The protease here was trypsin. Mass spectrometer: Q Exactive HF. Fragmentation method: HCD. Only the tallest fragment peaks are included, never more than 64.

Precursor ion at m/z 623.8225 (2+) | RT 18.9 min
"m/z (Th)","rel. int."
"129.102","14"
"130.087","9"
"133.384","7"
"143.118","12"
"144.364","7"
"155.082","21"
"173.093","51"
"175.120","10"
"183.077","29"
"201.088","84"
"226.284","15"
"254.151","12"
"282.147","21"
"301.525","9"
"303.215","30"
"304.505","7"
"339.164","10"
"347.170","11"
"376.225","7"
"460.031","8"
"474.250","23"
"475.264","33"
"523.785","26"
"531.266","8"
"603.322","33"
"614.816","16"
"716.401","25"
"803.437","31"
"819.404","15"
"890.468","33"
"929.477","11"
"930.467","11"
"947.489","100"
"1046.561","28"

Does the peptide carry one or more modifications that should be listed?
No.

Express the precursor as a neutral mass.
The expression (m/z − 1.00728) × 2 evaluates to 1245.630 Da.

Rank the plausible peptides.
EAVGSSLQGDRK
Reliability: 99%

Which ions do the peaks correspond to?
* 303.215 = y2
* 475.264 = y4
* 603.322 = y5
* 716.401 = y6
* 803.437 = y7
* 890.468 = y8
* 947.489 = y9
* 474.250 = y9^2
* 1046.561 = y10
* 523.785 = y10^2
* 201.088 = b2
* 129.102 = y1-H2O
* 130.087 = y1-NH3
* 929.477 = y9-H2O
* 930.467 = y9-NH3
* 183.077 = b2-H2O
* 282.147 = b3-H2O
* 339.164 = b4-H2O
* 173.093 = a2
* 614.816 = precursor-H2O^2

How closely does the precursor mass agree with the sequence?
Calc. m/z 623.8229, error -0.7 ppm.

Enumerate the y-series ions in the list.
y2, y4, y5, y6, y7, y8, y9 and y10.

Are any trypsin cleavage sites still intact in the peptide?
The missed-cleavage count is 1, with no cut after R11.